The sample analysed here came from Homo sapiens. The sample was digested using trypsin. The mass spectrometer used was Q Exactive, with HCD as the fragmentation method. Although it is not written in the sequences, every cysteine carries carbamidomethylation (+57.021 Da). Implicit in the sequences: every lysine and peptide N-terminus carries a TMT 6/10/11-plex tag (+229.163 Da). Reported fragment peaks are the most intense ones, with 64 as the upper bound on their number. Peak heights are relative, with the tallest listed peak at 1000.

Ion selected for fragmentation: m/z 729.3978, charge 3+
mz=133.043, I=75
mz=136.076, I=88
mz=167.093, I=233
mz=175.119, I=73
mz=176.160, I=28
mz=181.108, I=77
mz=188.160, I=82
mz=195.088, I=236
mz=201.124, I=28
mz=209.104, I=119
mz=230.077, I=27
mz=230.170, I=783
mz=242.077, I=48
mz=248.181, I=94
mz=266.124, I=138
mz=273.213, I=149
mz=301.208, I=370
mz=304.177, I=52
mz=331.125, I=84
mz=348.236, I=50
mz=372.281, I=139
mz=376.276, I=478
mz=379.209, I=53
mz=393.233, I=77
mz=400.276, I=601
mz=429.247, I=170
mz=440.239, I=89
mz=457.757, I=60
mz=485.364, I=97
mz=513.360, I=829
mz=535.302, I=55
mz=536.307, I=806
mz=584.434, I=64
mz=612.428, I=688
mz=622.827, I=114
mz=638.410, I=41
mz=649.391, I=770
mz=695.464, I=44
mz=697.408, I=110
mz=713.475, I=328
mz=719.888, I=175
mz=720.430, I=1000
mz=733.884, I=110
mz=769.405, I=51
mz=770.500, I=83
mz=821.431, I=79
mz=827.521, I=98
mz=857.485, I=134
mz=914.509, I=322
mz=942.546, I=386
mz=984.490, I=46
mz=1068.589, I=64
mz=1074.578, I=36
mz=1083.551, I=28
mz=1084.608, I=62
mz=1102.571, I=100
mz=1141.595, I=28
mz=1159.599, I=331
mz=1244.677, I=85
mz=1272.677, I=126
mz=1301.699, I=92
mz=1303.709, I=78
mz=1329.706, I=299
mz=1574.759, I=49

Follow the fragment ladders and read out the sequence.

With a charge of 3+, the precursor at m/z 729.3978 amounts to 2185.172 Da as a neutral molecule.

y series (read from the C-terminus; start 19.018, water plus a proton):
y1 376.276: +357.258 = K(+229.16)
y2 536.307: +160.031 = C(+57.02)
y3 649.391: +113.084 = L/I
y4 720.430: +71.039 = A
y5 857.485: +137.055 = H
y6 914.509: +57.024 = G
y8 1084.608: +170.099 = tentatively A + V, or G + L/I, order unknown
y? 1574.759: +490.151 = a gap, left open
MH+ exceeds the last y ion by 611.42, corresponding to a gap, left open

The b series is read from the N-terminus and starts from a proton (1.007):
b1 301.208: +300.201 = A with the terminal +229.16
b2 400.276: +99.068 = V
b3 513.360: +113.084 = L/I
b4 612.428: +99.068 = V
b5 713.475: +101.047 = T
b6 770.500: +57.025 = G
b7 827.521: +57.021 = G
b8 942.546: +115.025 = D
b9 1102.571: +160.025 = C(+57.02)
b10 1159.599: +57.028 = G
b11 1272.677: +113.078 = L/I
b12 1329.706: +57.029 = G

Calculated mass 2185.175 Da; matched peptide AVLVTGGDCGLGHALCK. These steps cannot tell L from I.

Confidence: confident, 99%
Annotated peaks:
720.430  y4+
513.360  b3+
536.307  y2+
230.170  cleaved tag
649.391  y3+
612.428  b4+
400.276  b2+
376.276  y1+
942.546  b8+
301.208  b1+
1159.599  b10+
713.475  b5+
914.509  y6+
1329.706  b12+
195.088  internal GH
167.093  internal GH-CO
429.247  y5++
273.213  a1+
372.281  a2+
266.124  internal GHA
857.485  y5+
1272.677  b11+
209.104  internal HA
622.827  y9++
733.884  b13++
1102.571  b9+
827.521  b7+
485.364  a3+
331.125  internal TGGD
770.500  b6+
181.108  internal HA-CO
133.043  imm C(cam)
584.434  a4+
1084.608  y8+
457.757  y6++
379.209  internal LGHA
769.405  b14++
1574.759  y13+
695.464  b5-H2O+
1074.578  a9+
1141.595  b10-H2O+
201.124  internal VT
230.077  internal GGD